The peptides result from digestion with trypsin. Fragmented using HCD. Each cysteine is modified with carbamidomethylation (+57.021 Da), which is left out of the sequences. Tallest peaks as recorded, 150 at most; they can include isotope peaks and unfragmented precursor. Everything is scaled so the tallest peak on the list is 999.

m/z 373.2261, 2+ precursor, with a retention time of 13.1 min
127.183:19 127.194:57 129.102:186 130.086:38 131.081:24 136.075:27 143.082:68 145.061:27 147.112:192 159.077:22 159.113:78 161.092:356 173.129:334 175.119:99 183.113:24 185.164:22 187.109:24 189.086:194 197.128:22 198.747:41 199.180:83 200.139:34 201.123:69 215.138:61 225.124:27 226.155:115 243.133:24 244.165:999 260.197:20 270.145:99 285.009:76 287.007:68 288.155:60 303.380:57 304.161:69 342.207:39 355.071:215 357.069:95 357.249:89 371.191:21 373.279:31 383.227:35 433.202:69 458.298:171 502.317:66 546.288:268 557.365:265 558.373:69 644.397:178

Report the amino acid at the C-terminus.
Lysine, written K.

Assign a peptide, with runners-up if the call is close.
TSVTIPK
Certainty: 98%

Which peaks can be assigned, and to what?
y1-H2O (129.102), y1-NH3 (130.086), y1 (147.112), int. SV-CO (159.113), a2 (161.092), int. VT-CO (173.129), int. VT-H2O (183.113), int. SV (187.109), b2 (189.086), int. TI-H2O (197.128), int. VT (201.123), int. TI (215.138), y2-H2O (226.155), y2 (244.165), b3-H2O (270.145), b3 (288.155), y3 (357.249), b4-H2O (371.191), y4 (458.298), y5 (557.365), y5+i (558.373), y6 (644.397)